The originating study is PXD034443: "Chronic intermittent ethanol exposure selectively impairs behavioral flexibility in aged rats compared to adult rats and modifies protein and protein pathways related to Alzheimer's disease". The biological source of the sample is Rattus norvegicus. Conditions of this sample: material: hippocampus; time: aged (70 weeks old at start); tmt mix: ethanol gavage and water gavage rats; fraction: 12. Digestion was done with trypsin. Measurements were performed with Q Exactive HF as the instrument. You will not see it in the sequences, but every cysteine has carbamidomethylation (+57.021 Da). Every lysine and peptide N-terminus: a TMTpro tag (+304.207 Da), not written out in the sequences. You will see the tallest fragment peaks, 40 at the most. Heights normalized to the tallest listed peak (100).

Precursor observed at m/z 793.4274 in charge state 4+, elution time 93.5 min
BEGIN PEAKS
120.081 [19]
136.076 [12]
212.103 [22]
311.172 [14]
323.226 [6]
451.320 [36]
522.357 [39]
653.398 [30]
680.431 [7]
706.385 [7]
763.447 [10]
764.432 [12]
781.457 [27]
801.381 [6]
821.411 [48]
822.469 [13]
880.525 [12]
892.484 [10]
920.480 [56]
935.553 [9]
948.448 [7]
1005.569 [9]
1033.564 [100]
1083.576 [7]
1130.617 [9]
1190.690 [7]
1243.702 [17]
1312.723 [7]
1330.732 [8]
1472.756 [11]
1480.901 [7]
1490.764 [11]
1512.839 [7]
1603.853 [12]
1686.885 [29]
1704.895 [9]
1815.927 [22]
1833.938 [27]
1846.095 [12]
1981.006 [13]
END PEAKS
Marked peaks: 451.320 [y1] | 522.357 [y2] | 653.398 [y3] | 781.457 [y4] | 880.525 [y5] | 1190.690 [y8] | 706.385 [b3] | 821.411 [b4] | 920.480 [b5] | 1033.564 [b6] | 1130.617 [b7] | 1243.702 [b8] | 1330.732 [b9] | 1490.764 [b10] | 1603.853 [b11] | 1704.895 [b12] | 1833.938 [b13] | 1981.006 [b14] | 763.447 [y4-H2O] | 764.432 [y4-NH3] | 1312.723 [b9-H2O] | 1472.756 [b10-H2O] | 1686.885 [b12-H2O] | 1815.927 [b13-H2O] | 892.484 [a5] | 1005.569 [a6] | 212.103 [int PN] | 311.172 [int PNV] | 120.081 [imm. F] | 136.076 [imm. Y]
Top candidate: TYHDVIPISCLTEFPNVVQMAK
Confidence: 99%
Molecular formula: C131[13C]14H230N30[15N]4O40S2
Theoretical neutral mass: 3169.6801 Da
Precursor error: +0.1 ppm
Explained intensity: 89%
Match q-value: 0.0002
From protein: Rap1 GTPase-activating protein (Rap1gap, A0A8I5ZN32)
Species: Rattus norvegicus
Neutral mass: 3169.680 Da
Stretches of unproven order: T1-H3, P15-V17